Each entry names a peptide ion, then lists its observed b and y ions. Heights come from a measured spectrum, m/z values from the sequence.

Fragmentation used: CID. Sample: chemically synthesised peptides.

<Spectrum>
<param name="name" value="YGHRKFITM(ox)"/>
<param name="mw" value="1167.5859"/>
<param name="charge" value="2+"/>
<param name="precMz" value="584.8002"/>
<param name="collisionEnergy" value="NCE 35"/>
<mz>166.0532 221.0921 267.1009 328.1778 358.1510 380.1850 395.2114 406.2284 451.7534 474.7578 502.2773 503.2686 514.2521 527.2534 642.3470 655.3484 789.4155 811.4495 902.4995 948.5084 1003.5472</mz>
<h>4 1 40 2 8 10 5 4 34 55 100 61 16 10 31 19 30 13 68 1 17</h>
<annotation>"y1" "b2" "y2" "y5++" "b3" "y3" "b6++" "y6++" "b7++" "y7++" "b8++" "y8++" "b4" "y4" "b5" "y5" "b6" "y6" "b7" "y7" "b8"</annotation>
</Spectrum>

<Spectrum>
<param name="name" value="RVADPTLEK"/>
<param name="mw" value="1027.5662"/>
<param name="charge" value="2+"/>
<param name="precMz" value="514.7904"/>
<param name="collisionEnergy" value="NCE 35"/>
<mz>276.1554 389.2395 441.7376 442.2408 587.3399 640.3413 753.4254 882.4680</mz>
<h>4 4 4 100 86 5 11 12</h>
<annotation>"y2" "y3" "b8++" "b4" "y5" "b6" "b7" "b8"</annotation>
</Spectrum>

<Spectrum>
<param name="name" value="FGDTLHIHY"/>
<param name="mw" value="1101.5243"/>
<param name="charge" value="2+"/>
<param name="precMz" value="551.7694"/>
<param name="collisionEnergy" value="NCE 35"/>
<mz>182.0812 205.0972 285.1452 319.1401 320.1241 341.6872 392.7030 421.1718 432.2242 449.7245 461.2325 478.2352 534.2559 569.2831 671.3148 682.3671 783.4148 784.3988 898.4418 921.4577 955.4632</mz>
<h>7 9 1 35 28 2 10 12 21 33 100 35 36 46 18 25 26 28 15 17 12</h>
<annotation>"y1" "b2" "y4++" "y2" "b3" "y5++" "b7++" "b4" "y3" "y7++" "b8++" "y8++" "b5" "y4" "b6" "y5" "y6" "b7" "y7" "b8" "y8"</annotation>
</Spectrum>

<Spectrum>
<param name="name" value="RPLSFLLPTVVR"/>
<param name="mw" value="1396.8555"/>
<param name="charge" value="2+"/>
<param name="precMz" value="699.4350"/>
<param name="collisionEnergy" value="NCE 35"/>
<mz>254.1611 274.1874 367.2452 373.2558 399.2658 414.2605 454.2773 462.7869 474.3035 513.3107 562.8450 571.3562 572.8581 601.3456 612.3792 621.3845 684.4403 714.4297 797.5244 827.5138 944.5928 1025.6143 1031.6248 1124.6826 1144.7089 1223.7511 1241.7616</mz>
<h>3 3 2 5 1 5 5 2 3 6 3 28 3 5 6 5 34 15 18 88 17 21 24 21 16 62 100</h>
<annotation>"b2" "y2" "b3" "y3" "y7++" "b7++" "b4" "b8++" "y4" "b9++" "b10++" "y5" "y10++" "b5" "b11++" "y11++" "y6" "b6" "y7" "b7" "y8" "b9" "y9" "b10" "y10" "b11" "y11"</annotation>
</Spectrum>

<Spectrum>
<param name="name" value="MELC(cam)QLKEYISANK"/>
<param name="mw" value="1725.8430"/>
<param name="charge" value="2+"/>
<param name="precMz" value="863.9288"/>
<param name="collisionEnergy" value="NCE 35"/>
<mz>261.0904 332.1928 374.1744 419.2249 516.7463 532.3090 533.3006 534.2051 597.3299 598.2780 654.8199 662.2637 677.3452 695.3723 698.3360 733.8546 775.3477 790.8760 798.4085 824.4149 903.4427 952.5098 1032.4852 1065.5939 1193.6525 1195.5486 1308.6327 1353.6831 1395.6647 1466.7672</mz>
<h>11 6 6 25 3 9 7 6 3 2 2 7 20 21 3 100 13 7 12 32 3 20 9 13 5 12 10 4 1 2</h>
<annotation>"b2" "y3" "b3" "y4" "b8++" "y5" "y9++" "b4" "y10++" "b9++" "b10++" "b5" "y11++" "y6" "b11++" "b12++" "b6" "b13++" "y13++" "y7" "b7" "y8" "b8" "y9" "y10" "b9" "b10" "y11" "b11" "y12"</annotation>
</Spectrum>

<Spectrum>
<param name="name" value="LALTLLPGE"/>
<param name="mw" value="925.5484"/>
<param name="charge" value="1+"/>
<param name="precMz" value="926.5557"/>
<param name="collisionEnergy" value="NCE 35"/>
<mz>302.1347 399.2602 415.2187 512.3442 625.4283 629.3505 722.4811 742.4345 779.5026</mz>
<h>3 5 8 30 100 2 3 2 4</h>
<annotation>"y3" "b4" "y4" "b5" "b6" "y6" "b7" "y7" "b8"</annotation>
</Spectrum>

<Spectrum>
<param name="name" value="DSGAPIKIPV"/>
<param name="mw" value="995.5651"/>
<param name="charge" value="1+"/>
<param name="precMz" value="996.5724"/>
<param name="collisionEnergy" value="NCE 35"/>
<mz>541.2617 666.4549 669.3566 782.4407 879.4935 881.5455</mz>
<h>5 2 9 100 2 5</h>
<annotation>"b6" "y6" "b7" "b8" "b9" "y9"</annotation>
</Spectrum>

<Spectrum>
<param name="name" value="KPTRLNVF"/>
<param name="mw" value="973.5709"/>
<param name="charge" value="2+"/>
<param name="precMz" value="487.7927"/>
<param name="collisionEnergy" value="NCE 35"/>
<mz>166.0863 226.1550 265.1547 327.2027 355.7190 375.2189 405.2532 423.7452 596.3879 648.3828 710.4308 749.4304 809.4992 846.4832</mz>
<h>15 17 7 2 11 2 100 26 2 2 7 15 13 91</h>
<annotation>"y1" "b2" "y2" "b3" "b6++" "y6++" "b7++" "y7++" "b5" "y5" "b6" "y6" "b7" "y7"</annotation>
</Spectrum>